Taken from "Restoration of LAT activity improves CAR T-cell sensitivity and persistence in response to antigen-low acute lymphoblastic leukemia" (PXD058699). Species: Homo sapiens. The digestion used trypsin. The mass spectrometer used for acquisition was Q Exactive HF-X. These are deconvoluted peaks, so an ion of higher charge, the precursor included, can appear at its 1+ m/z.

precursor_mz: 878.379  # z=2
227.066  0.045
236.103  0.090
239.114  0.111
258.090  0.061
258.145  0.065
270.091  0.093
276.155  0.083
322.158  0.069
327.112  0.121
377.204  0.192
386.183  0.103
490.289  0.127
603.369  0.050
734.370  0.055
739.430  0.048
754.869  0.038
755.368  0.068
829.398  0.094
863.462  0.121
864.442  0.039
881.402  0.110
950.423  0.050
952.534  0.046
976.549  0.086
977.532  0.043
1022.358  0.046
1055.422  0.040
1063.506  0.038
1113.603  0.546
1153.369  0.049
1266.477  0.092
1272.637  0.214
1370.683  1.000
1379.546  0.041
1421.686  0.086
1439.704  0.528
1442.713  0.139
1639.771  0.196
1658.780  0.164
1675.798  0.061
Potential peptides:
#1 MSS(+79.97)PC(+57.02)HIEMILTEK (0.60)
#2 MS(+79.97)SPC(+57.02)HIEMILTEK (0.35)
The fragments leave the site open.
Annotated peaks (top candidate):
227.066  0.045 n/a
236.103  0.090 n/a
239.114  0.111 n/a
258.090  0.061 internal-PC(+57.02)
258.145  0.065 y2-H2O
270.091  0.093 n/a
276.155  0.083 y2
322.158  0.069 n/a
327.112  0.121 n/a
377.204  0.192 y3
386.183  0.103 n/a
490.289  0.127 y4
603.369  0.050 y5
734.370  0.055 n/a
739.430  0.048 n/a
754.869  0.038 n/a
755.368  0.068 n/a
829.398  0.094 prec-H3PO4^2
863.462  0.121 y7
864.442  0.039 n/a
881.402  0.110 n/a
950.423  0.050 n/a
952.534  0.046 n/a
976.549  0.086 y8
977.532  0.043 n/a
1022.358  0.046 b8
1055.422  0.040 b9-H3PO4
1063.506  0.038 n/a
1113.603  0.546 y9
1153.369  0.049 b9
1266.477  0.092 b10
1272.637  0.214 n/a
1370.683  1.000 y11
1379.546  0.041 b11
1421.686  0.086 n/a
1439.704  0.528 y12-H3PO4
1442.713  0.139 n/a
1639.771  0.196 n/a
1658.780  0.164 n/a
1675.798  0.061 n/a